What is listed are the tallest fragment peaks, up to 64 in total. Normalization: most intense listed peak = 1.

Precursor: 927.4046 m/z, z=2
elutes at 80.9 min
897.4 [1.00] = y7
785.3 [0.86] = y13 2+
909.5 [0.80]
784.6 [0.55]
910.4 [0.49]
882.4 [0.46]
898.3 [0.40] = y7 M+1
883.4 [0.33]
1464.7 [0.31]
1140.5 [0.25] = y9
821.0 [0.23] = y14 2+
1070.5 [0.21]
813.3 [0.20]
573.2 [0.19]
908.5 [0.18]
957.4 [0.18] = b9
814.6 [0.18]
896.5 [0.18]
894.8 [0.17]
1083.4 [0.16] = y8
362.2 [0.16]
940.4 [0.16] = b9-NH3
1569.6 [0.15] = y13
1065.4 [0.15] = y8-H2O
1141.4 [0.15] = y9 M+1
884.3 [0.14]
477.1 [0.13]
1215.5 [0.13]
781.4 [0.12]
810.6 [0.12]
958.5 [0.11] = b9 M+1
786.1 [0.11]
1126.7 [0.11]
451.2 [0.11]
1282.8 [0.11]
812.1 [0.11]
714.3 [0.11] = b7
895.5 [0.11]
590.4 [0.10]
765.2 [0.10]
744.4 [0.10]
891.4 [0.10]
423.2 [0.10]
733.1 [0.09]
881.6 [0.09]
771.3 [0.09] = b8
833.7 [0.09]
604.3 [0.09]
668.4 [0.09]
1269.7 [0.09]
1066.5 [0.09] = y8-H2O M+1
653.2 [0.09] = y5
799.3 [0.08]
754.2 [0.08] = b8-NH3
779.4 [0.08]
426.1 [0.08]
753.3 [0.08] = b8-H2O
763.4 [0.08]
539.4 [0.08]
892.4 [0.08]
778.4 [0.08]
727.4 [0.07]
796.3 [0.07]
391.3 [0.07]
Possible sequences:
#1 NVAGDQEGWPM(ox)FTEEK, probability 90%
Elemental formula: C80H116N20O29S
Calculated monoisotopic mass: 1852.7938 Da
Share of listed intensity explained: 37%
Backbone bonds with an ion: 6 of 15
Protein: Iron complex transport system substrate-binding protein (HNR31_000026, A0A7V9Z3A2)
Location: 236-251
Observed mass: 1852.795 Da

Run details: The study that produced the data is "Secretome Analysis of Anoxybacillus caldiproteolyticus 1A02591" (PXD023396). Sample source (organism): Thermaerobacillus caldiproteolyticus. Sample conditions: strain: 1A02591; material: culture supernatant (secretome); medium: casein medium (0.3% casein, 0.2% yeast extract, artificial seawater, pH 7.5); time: 12 h growth at 55°C; extract: TCA/acetone precipitated proteins, trypsin digest; genome: JAEILW000000000. Digestion was done with trypsin. Spectra were acquired by CID fragmentation; the instrument was LTQ Orbitrap Elite. Fragment masses are of low resolution, good to about 0.5 m/z.